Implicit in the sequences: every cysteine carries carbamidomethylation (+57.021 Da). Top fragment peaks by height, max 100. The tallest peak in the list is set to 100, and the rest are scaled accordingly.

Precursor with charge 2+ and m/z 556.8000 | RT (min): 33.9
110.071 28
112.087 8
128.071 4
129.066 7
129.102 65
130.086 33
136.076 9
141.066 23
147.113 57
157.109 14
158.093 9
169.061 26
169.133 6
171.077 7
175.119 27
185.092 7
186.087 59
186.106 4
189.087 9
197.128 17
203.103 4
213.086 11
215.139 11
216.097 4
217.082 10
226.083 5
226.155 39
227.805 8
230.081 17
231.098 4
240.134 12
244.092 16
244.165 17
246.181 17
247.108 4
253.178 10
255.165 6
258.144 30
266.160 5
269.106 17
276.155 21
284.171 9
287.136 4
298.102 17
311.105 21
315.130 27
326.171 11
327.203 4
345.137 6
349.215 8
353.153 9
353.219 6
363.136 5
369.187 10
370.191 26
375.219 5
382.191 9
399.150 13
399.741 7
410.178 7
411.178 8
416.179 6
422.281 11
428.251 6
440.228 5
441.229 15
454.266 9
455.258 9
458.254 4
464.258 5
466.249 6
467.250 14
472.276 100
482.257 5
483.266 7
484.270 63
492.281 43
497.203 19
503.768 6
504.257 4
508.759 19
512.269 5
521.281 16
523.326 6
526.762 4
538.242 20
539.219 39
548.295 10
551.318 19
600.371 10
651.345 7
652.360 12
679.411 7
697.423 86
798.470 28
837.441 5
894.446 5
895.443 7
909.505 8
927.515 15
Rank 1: ANETPKPVEK, 99%
Molecular formula: C48H81N13O17; Share of listed intensity explained: 53%; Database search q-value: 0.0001; Order not shown by the fragments: none
Identified fragments:
  129.102 y1-H2O+
  130.086 y1-NH3+
  147.113 y1+
  158.093 a2+
  169.061 b2-NH3+
  169.133 internal PV-CO
  186.087 b2+
  197.128 internal PV
  203.103 internal ET-CO
  213.086 internal ET-H2O
  216.097 internal NE-CO
  226.083 internal NE-H2O
  226.155 internal PK
  231.098 internal ET
  244.092 internal NE
  258.144 y2-H2O+
  276.155 y2+
  287.136 a3+
  298.102 b3-NH3+
  315.130 b3+
  326.171 internal PVE
  327.203 internal TPK
  345.137 internal NET
  349.215 y6++
  375.219 y3+
  399.150 b4-NH3+
  399.741 y7++
  416.179 b4+
  454.266 y4-H2O+
  464.258 y8++
  472.276 y4+
  521.281 y9++
  551.318 internal PKPVE
  600.371 y5+
  679.411 y6-H2O+
  697.423 y6+
  798.470 y7+
  837.441 b8+
  909.505 y8-H2O+
  927.515 y8+

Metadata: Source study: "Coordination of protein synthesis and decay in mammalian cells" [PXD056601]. Organism: Mus musculus. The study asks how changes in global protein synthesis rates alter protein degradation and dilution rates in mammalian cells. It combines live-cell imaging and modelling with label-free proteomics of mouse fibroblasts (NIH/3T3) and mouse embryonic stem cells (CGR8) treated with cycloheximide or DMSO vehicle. The proteins had been digested by trypsin. Mass spectrometer Orbitrap Exploris 480, fragmentation HCD.